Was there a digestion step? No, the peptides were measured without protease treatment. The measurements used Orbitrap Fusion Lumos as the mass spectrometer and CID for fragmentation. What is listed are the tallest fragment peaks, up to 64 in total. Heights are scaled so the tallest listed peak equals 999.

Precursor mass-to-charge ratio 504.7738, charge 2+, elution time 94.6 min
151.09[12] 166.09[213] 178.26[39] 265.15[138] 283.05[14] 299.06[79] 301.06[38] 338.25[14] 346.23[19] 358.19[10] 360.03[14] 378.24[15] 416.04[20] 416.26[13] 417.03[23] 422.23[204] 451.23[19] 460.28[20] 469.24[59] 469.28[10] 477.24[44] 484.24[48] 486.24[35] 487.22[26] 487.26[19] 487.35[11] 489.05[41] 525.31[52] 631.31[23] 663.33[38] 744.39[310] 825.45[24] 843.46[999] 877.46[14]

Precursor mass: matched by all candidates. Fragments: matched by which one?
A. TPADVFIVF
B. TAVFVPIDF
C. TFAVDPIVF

Choose A, TPADVFIVF.

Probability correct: 99%
Fragment matches:
843.46,b8
744.39,b7
166.09,y1
265.15,y2
525.31,y4
484.24,b5
825.45,b8-H2O
631.31,b6
378.24,y3